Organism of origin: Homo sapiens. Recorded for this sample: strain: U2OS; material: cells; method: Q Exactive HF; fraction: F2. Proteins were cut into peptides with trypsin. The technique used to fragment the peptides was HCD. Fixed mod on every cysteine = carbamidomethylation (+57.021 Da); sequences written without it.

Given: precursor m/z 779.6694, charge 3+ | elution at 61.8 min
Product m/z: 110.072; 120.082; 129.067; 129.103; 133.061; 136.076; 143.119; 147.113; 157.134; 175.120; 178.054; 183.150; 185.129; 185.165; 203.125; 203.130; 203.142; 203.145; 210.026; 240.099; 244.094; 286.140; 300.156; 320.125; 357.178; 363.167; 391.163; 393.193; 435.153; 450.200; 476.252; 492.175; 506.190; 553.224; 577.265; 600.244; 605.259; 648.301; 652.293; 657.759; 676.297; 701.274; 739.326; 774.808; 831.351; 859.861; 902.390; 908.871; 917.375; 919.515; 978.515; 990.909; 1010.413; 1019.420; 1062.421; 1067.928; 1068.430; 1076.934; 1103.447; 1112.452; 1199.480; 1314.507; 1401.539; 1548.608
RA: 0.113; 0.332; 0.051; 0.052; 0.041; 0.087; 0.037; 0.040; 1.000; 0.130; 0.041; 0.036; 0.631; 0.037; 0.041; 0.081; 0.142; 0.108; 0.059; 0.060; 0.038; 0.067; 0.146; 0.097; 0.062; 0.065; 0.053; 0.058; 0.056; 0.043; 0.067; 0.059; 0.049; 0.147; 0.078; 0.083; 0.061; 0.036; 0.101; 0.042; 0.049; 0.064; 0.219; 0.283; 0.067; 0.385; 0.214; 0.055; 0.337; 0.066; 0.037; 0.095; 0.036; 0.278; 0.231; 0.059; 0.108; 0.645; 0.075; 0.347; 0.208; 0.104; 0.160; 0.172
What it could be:
1. IADGFN[Deamidated]GIFSDHCYSVCSMR | 0.99
Modified residues: deamidation on N6; Chemical formula: C99H145N27O33S3; Precursor error: +8.7 ppm; Backbone bonds with an ion: 18 of 19; Protein: Zinc finger protein 639 (ZNF639, Q9UID6); Location: 27-46; Residues whose order the peaks leave open: S18-M19
Peak identities: 110.072 imm. H; 120.082 imm. F; 136.076 imm. Y; 157.134 a2; 175.120 y1; 185.129 b2; 244.094 int. ADG; 286.140 int. N[Deamidated]GI; 300.156 b3; 320.125 int. DGF; 357.178 b4; 391.163 int. ADGF; 393.193 y3; 435.153 int. DGFN[Deamidated]; 553.224 y4; 600.244 y9++; 648.301 a7; 652.293 y5; 657.759 y10++; 676.297 b7; 701.274 y11++; 739.326 y6; 774.808 y12++; 831.351 y13++; 859.861 y14++; 902.390 y7; 917.375 y15++; 990.909 y16++; 1010.413 y17-H2O++; 1019.420 y17++; 1062.421 y8; 1067.928 y18-H2O++; 1068.430 y18-NH3++; 1076.934 y18++; 1103.447 y19-H2O++; 1112.452 y19++; 1199.480 y9; 1314.507 y10; 1401.539 y11; 1548.608 y12